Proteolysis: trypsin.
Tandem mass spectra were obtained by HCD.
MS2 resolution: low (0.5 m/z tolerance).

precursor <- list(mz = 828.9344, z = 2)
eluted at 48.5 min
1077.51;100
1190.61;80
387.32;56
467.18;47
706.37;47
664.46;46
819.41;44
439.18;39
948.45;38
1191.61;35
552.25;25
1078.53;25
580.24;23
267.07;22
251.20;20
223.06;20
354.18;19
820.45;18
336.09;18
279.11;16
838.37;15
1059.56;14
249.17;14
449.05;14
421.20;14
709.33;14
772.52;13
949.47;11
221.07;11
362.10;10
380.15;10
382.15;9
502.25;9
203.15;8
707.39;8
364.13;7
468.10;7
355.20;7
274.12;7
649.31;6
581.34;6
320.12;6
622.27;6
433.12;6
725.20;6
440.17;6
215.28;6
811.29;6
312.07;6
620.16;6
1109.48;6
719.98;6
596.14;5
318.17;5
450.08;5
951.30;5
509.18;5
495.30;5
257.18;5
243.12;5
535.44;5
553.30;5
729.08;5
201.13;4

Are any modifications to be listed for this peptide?
No, nothing to report.

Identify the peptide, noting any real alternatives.
LSEHLEELGFDLVR
Confidence in the match: 99%

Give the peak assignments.
- 1077.51: y(9)
- 1190.61: y(10)
- 387.32: y(3)
- 467.18: b(4)
- 706.37: y(6)
- 664.46: y(11)(2+)
- 819.41: y(7)
- 439.18: a(4)
- 948.45: y(8)
- 1191.61: y(10)+i
- 552.25: a(5)
- 1078.53: y(9)+i
- 580.24: b(5)
- 820.45: y(7)+i
- 838.37: b(7)
- 1059.56: y(9)-H2O
- 449.05: b(4)-H2O
- 709.33: b(6)
- 772.52: y(13)(2+)
- 949.47: y(8)+i
- 502.25: y(4)
- 707.39: y(6)+i
- 468.10: b(4)+i
- 274.12: y(2)
- 649.31: y(5)
- 581.34: b(5)+i
- 312.07: b(3)-H2O
- 450.08: b(4)-H2O+i
- 951.30: b(8)
- 257.18: y(2)-NH3
- 729.08: y(12)(2+)
- 201.13: b(2)

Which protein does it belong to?
tRNA uridine 5-carboxymethylaminomethyl modification enzyme MnmG (mnmG, P25812), residues 184 to 197.

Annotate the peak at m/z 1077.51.
m/z 1077.51: y(9), the last 9 residues (EELGFDLVR), charge 1+.